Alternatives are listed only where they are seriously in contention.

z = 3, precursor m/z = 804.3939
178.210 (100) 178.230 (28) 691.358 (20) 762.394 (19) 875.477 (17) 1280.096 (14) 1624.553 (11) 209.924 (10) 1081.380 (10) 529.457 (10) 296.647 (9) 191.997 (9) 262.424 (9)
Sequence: SSQMETK(gg)SLSNTQLASMANLR
Confidence in the match: weak, 60%
Competing matches: something unlisted (weak, 40%)
Ions assigned: y6 at 691.36, y7 +A at 762.39, y8 +L at 875.48

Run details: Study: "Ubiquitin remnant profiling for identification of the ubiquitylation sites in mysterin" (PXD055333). Taxonomy: Homo sapiens. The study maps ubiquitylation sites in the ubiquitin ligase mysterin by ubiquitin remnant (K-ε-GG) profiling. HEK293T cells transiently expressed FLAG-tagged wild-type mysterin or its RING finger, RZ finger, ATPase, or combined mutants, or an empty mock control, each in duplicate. Sample details: strain: HEK293T; material: cells; genotype: mysterin RING finger mutant (H4014N) overexpression; extract: K-ε-GG ubiquitin remnant peptide enrichment. Digestion enzyme: trypsin. Instrument: Orbitrap Fusion Lumos (fragmentation by HCD).